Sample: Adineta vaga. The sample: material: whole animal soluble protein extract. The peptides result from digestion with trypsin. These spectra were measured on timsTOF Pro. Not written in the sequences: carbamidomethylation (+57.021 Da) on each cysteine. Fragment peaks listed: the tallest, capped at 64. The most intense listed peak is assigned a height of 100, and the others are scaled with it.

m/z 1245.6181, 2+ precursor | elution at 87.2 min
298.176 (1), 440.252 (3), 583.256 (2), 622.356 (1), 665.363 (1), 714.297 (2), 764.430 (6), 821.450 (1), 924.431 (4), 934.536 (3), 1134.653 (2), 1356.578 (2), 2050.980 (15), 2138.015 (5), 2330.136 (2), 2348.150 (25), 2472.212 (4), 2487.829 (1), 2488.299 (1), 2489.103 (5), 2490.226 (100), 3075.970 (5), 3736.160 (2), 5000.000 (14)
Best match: AAPLSPQVGLSLSEDTPLMCEFK
Chance of being right: 99%
Formula: C109H176N26O36S2
Theoretical neutral mass: 2489.2182 Da
Intensity explained: 85%
Backbone bonds with an ion: 11 of 22
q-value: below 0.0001
Observed mass: 2489.222 Da
Order taken from the database: P3-L4, P6-Q7, S11-L12, S13-T16, P17-L18, C20-K23
Interpreted peaks: y4+ at 583.256 | y5+ at 714.297 | y7+ at 924.431 | y11+ at 1356.578 | y18+ at 2050.980 | y19+ at 2138.015 | y21+ at 2348.150 | b5+ at 440.252 | b7+ at 665.363 | b8+ at 764.430 | b9+ at 821.450 | b10+ at 934.536 | b12+ at 1134.653 | y21-H2O+ at 2330.136 | precursor+ at 2490.226 | internal PLS at 298.176 | internal PLSPQV at 622.356